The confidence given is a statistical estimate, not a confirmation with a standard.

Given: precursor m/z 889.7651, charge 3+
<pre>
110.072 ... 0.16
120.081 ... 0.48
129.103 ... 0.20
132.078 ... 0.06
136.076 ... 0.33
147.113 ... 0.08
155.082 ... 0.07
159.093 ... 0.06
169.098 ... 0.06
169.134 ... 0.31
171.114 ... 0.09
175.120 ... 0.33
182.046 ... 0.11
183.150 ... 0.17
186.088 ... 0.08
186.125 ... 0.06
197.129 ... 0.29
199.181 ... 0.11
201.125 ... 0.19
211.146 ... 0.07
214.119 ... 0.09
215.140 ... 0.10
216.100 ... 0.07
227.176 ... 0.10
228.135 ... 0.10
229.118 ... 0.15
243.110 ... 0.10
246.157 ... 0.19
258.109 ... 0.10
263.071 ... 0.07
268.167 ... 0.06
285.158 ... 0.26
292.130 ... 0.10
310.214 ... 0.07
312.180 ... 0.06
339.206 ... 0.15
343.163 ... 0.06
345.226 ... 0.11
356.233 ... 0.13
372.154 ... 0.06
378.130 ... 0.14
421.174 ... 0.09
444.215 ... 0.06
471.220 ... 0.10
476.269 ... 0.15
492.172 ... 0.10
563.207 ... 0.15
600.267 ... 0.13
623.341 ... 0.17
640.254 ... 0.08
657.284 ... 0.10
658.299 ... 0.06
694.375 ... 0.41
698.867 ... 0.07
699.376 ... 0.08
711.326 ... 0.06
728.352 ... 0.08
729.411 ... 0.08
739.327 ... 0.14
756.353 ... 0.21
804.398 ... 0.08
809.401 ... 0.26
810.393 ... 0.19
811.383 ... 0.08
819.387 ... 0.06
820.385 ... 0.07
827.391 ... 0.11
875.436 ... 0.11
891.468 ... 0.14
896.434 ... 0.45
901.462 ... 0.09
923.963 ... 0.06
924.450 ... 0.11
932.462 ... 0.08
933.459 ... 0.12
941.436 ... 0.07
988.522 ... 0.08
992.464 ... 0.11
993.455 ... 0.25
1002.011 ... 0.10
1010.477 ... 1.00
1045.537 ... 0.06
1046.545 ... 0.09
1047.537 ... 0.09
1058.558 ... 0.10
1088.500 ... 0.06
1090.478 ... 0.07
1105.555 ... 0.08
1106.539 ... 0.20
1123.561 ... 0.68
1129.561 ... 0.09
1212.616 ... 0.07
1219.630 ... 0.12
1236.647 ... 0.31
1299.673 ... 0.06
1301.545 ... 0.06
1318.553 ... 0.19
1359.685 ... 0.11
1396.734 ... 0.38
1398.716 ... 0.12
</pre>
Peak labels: 175.12 = y1 | 246.16 = y2 | 345.23 = y3 | 476.27 = y4 | 623.34 = y5 | 694.38 = y6 | 809.40 = y7 | 896.43 = y8 | 1010.48 = y9 | 1123.56 = y10 | 1236.65 = y11 | 229.12 = b2 | 343.16 = b3 | 471.22 = b4 | 600.27 = b5 | 657.28 = b6 | 756.35 = b7 | 827.39 = b8 | 941.44 = b9 | 1088.50 = b10 | 1318.55 = b12 | 992.46 = y9-18 | 993.46 = y9-17 | 1105.56 = y10-18 | 1106.54 = y10-17 | 1219.63 = y11-17 | 640.25 = b6-17 | 739.33 = b7-17 | 1301.55 = b12-17 | 201.13 = a2 | 171.11 = internal VA | 186.09 = internal AN | 199.18 = internal IL-28 | 227.18 = internal IL | 228.14 = internal LN | 243.11 = internal NQ | 258.11 = internal QE | 285.16 = internal VAN | 372.15 = internal ENQ | 378.13 = internal FDD | 421.17 = internal SDAF | 492.17 = internal NFDD | 120.08 = immonium F
ID: VENQEGVANFDDILLNSDAFMVAR
Confidence in the match: 99%
PTMs: none
Chemical formula: C115H179N31O40S
Theoretical neutral mass: 2666.2646 Da
Intensity explained: 57%
Bond coverage: 21 of 23
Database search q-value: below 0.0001

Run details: Proteins were subjected to digestion with trypsin. MS/MS fragmentation: HCD.